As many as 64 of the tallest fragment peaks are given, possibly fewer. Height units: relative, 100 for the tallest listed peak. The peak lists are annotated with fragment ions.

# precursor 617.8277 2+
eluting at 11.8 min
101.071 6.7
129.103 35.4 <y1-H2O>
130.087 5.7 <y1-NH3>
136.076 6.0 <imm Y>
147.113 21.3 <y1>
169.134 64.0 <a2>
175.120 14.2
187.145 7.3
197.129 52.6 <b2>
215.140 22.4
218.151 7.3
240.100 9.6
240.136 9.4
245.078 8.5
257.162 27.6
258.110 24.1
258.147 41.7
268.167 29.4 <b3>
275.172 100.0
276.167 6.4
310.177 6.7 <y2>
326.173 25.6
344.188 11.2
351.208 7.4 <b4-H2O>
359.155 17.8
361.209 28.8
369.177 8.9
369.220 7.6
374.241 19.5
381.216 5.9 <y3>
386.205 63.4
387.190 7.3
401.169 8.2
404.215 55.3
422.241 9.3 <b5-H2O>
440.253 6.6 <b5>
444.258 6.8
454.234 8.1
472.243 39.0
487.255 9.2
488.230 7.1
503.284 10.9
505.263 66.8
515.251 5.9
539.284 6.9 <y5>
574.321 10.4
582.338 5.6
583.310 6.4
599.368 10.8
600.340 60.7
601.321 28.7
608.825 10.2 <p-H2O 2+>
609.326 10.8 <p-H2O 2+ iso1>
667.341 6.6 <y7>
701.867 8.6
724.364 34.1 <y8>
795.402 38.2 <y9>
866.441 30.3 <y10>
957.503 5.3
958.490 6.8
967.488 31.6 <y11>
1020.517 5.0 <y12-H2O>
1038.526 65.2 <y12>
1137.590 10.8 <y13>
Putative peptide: PVATAAGGASAAYK [almost certain, 99%]
PTMs: none; Formula: C54H87N15O18; Theoretical neutral mass: 1233.6354 Da; Error: +4.4 ppm; Share of listed intensity explained: 37%; Cleavages seen: 11 of 13; Species: Nitratidesulfovibrio vulgaris; Observed mass: 1233.641 Da

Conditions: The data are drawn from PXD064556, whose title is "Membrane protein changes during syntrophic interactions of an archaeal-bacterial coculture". Organisms in this study: Nitratidesulfovibrio vulgaris str. Hildenborough and Methanococcus maripaludis S2. Recorded for this sample: material: whole cells; medium: CCMA medium, anaerobic, 37 °C; time: stationary phase. Proteolytic enzyme: trypsin. The mass spectrometer used was Orbitrap Exploris 480, with HCD as the fragmentation method.